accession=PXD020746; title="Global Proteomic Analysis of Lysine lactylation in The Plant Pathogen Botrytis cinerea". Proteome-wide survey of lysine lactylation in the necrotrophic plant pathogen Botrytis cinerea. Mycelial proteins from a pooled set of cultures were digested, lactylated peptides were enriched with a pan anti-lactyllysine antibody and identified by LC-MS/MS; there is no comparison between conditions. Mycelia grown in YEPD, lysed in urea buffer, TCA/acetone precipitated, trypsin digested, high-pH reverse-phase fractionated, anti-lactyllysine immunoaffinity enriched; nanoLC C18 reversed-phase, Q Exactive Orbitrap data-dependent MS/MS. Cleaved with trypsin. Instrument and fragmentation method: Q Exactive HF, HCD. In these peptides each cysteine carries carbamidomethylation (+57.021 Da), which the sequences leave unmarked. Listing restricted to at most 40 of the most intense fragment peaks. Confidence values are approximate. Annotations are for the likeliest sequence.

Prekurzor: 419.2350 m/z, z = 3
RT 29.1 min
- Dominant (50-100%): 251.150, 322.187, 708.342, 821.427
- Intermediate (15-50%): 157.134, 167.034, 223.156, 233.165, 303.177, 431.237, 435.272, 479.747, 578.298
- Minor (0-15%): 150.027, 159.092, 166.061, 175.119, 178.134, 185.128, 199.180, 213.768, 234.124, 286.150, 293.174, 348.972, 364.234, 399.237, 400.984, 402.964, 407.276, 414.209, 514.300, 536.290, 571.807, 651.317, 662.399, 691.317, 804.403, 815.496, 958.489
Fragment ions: 175.12: y1 +R; 303.18: y2 +Q; 431.24: y3 +Q; 651.32: y5 +GY; 708.34: y6 +G; 821.43: y7 +L; 958.49: y8 +H; 479.75: y8(2+); 536.29: y9(2+) +L; 571.81: y10(2+) +A; 185.13: b2 +LA; 435.27: b4 +LH; 662.40: b7 +LGG; 286.15: y2-NH3; 414.21: y3-NH3; 691.32: y6-NH3; 804.40: y7-NH3; 157.13: a2; 407.28: a4; 223.16: internal LH-CO; 251.15: internal LH; 322.19: internal ALH; 364.23: internal LHL
Match: LALHLGGYQQR (firm)
Modifications: none
Calculated monoisotopic mass: 1254.6833 Da
Precursor error: -0.1 ppm
Intensity explained: 77%
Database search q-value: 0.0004
Residues the ladder does not order: none